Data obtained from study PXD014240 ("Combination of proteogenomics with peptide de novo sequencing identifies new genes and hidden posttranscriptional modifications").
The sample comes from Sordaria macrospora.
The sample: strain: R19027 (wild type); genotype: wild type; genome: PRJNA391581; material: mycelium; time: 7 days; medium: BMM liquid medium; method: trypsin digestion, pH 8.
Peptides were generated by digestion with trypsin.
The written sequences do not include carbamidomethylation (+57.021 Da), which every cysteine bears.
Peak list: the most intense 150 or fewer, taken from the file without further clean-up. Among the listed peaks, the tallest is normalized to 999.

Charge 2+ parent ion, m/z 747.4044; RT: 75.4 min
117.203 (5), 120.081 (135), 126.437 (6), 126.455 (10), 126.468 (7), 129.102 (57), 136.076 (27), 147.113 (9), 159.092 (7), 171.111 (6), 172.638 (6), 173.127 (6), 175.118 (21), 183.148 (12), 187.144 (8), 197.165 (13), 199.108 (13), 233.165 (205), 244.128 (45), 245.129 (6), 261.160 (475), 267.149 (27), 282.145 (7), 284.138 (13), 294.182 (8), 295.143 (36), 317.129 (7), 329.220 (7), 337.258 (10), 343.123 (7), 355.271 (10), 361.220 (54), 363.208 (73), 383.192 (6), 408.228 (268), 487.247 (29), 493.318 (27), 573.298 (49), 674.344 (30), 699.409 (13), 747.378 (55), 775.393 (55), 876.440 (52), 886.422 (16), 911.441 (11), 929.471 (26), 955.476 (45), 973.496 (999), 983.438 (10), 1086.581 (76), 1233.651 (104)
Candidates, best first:
1. IFFLPTTTPDVSR | 99%
Molecular formula: C70H108N16O20
Calculated mass: 1492.7926 Da
Matched intensity: 83%
Bond coverage: 9 of 12
Protein: GCS light chain (SMACR_06511, A0A8S8ZF87)
Location: 129-141
Protein's organism: Sordaria macrospora
Measured neutral mass: 1492.794 Da
Identified fragments: 120.081 immonium F, 171.111 int PT-CO, 175.118 y1, 199.108 int PT, 233.165 a2, 261.160 b2, 267.149 int FF-CO, 295.143 int FF, 361.220 y3, 408.228 b3, 487.247 y9++, 573.298 y5, 674.344 y6, 775.393 y7, 876.440 y8, 955.476 y9-H2O, 973.496 y9, 1086.581 y10, 1233.651 y11